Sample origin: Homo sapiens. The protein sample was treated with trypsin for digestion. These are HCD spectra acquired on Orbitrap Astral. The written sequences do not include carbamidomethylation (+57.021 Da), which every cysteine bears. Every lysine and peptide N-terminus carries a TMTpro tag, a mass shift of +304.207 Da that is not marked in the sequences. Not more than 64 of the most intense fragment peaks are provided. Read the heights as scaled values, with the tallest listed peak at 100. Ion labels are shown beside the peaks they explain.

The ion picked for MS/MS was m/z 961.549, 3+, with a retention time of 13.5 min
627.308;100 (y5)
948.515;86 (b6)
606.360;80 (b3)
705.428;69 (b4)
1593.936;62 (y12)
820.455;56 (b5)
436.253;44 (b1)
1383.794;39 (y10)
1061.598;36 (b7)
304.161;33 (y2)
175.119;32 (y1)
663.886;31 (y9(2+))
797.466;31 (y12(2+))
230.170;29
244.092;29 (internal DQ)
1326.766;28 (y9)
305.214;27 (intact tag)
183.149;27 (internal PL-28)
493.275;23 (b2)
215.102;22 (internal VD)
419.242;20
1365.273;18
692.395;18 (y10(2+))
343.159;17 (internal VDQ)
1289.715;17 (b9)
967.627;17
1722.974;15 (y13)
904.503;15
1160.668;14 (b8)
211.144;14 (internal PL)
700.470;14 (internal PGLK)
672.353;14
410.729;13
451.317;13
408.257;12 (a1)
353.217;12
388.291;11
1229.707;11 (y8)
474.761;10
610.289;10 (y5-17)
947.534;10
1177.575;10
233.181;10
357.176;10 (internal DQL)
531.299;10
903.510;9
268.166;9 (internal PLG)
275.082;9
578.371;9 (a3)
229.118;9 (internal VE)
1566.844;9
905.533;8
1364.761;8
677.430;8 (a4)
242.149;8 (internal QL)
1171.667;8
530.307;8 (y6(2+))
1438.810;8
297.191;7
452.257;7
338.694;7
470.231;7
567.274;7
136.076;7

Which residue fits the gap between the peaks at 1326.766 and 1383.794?
A gap of 57.028 fits glycine (G), residue mass 57.021.

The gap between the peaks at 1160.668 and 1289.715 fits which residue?
For a gap of 129.047, the match is glutamate (E), with residue mass 129.043.

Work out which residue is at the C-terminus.
R, that is, arginine.

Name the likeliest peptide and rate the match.
- MGLVDQLVEPLGPGLKPPEER - 0.99

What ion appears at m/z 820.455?
m/z: 820.455 | Ion: b5 | Description: the first 5 residues (MGLVD), charge 1+

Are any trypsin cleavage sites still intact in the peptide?
No, none.

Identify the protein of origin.
Trifunctional enzyme subunit alpha, mitochondrial (HADHA, P40939), residues 215 to 235.